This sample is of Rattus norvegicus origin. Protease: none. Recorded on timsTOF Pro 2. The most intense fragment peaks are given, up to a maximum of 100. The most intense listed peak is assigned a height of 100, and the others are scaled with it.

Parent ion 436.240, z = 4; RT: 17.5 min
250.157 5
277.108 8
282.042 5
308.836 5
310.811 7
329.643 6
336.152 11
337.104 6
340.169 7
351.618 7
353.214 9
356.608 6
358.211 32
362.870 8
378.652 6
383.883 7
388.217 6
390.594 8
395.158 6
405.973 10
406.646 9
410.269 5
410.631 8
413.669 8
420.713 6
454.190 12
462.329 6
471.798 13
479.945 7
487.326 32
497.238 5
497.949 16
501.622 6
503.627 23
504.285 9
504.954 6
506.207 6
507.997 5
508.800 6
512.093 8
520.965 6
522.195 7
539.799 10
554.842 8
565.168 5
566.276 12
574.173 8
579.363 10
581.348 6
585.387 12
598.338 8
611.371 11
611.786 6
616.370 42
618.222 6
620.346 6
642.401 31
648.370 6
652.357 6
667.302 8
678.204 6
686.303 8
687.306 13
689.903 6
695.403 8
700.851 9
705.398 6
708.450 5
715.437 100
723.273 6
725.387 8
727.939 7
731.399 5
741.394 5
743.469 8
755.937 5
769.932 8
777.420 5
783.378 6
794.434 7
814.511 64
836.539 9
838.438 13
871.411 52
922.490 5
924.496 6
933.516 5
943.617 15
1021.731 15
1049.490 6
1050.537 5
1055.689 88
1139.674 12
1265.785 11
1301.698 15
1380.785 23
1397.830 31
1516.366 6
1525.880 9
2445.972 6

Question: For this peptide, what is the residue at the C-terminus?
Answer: Alanine, written A.

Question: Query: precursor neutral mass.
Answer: Take the m/z, subtract 1.00728, multiply what remains by 4, and you get 1740.931 Da.

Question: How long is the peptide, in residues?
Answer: 15 residues.

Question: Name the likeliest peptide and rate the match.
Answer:
1. SEQNDILKVVEKRIA	90%

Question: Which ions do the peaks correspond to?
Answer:
y4: 487.33
y5: 616.37
y6: 715.44
y6++: 358.21
y7: 814.51
y8++: 471.80
y9: 1055.69
y11++: 642.40
y12: 1397.83
y13: 1525.88
b6: 687.31
y11-H2O: 1265.79
y12-NH3: 1380.79

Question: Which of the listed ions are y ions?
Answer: y4, y5, y6, y7, y8, y9, y11, y12 and y13.

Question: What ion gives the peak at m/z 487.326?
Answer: mz=487.326; ion=y4; description=the last 4 residues (KRIA), charge 1+

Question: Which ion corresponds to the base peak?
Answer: m/z 715.437 is y6: the last 6 residues (VEKRIA), charge 1+.

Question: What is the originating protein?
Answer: Proline-rich coiled-coil 2C (Prrc2c, A0ABK0LXS5), residues 207 to 221; it is shared, with other genes numbering 1.